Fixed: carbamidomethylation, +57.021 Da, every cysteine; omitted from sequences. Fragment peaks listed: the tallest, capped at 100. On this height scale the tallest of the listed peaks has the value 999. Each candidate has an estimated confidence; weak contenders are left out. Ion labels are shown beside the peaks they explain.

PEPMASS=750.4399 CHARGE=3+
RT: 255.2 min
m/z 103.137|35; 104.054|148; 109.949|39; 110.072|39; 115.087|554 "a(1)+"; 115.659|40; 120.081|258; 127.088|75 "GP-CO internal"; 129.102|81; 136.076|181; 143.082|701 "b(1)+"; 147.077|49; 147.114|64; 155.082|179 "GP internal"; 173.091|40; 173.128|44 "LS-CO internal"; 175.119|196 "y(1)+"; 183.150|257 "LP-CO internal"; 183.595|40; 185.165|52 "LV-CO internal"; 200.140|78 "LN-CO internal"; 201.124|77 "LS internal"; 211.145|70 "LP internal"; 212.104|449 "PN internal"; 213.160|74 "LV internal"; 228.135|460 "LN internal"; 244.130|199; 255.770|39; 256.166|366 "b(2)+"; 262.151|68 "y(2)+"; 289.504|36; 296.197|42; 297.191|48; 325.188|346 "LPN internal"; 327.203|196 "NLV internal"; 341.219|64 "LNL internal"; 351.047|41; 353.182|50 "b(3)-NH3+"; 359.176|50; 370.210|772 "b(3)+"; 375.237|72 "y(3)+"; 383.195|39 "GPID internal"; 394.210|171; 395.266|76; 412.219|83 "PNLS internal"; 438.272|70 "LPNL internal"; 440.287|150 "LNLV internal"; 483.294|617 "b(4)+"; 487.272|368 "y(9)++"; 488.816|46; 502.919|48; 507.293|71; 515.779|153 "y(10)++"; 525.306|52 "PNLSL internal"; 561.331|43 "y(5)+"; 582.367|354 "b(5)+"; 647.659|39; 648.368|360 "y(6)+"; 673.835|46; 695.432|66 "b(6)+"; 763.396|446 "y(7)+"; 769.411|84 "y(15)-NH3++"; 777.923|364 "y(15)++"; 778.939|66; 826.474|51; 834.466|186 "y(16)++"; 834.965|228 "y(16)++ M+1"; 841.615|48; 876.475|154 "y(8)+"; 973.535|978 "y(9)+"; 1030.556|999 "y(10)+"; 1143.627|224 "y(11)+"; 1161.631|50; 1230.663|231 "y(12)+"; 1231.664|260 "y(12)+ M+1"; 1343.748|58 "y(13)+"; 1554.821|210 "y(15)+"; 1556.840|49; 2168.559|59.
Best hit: [Carbamyl]-VLNLVLPNLSLGPIDSSVLSR
P(correct): 99%
Formula: C100H173N27O31
Theoretical neutral mass: 2248.2791 Da
Precursor mass error: +8.3 ppm
Matched intensity: 84%
Cleavages seen: 18 of 20
Protein: Monoglyceride lipase (MGLL, Q99685)
Species: Homo sapiens
Neutral mass: 2248.298 Da
Residues whose order the peaks leave open: P7-N8, S17-V18

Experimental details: Species sampled: Homo sapiens. Sample details: material: cell line; strain: IGROV1. Cleaved with trypsin. How were the ions fragmented? By HCD.